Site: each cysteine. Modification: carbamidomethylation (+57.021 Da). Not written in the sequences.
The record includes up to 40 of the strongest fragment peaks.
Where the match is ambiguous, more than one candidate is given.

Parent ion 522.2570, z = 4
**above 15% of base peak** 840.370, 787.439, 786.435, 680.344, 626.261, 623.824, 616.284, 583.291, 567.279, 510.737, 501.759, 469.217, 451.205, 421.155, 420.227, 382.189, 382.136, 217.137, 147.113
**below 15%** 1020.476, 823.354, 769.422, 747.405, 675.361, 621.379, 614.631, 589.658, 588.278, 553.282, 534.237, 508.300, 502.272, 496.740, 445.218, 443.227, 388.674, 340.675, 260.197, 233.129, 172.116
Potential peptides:
- MIHEDTRHLLCPYCLK (confidence 99%)
PTMs: only the fixed ones; Formula: C90H144N26O25S3; Calculated mass: 2084.9958 Da; Explained intensity: 58%; From protein: Pogo transposable element with ZNF domain (POGZ, Q7Z3K3); Protein positions: 611-626; Species: Homo sapiens; Order taken from the database: M1-I2, E4-D5, T6-H8
Marked peaks: 147.113 is y1, 217.137 is a2, 260.197 is y2, 340.675 is y5^2, 382.136 is internal HED, 382.189 is b3, 420.227 is y3, 421.155 is internal CPY, 508.300 is internal TRHL, 510.737 is b8^2, 534.237 is internal LCPY, 567.279 is b9^2, 583.291 is y4, 614.631 is y14^3, 623.824 is b10^2, 626.261 is b5, 680.344 is y5, 823.354 is y6-NH3, 840.370 is y6, 1020.476 is b8

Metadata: Sample source (organism): Homo sapiens. Protease used: trypsin. The technique used to fragment the peptides was HCD.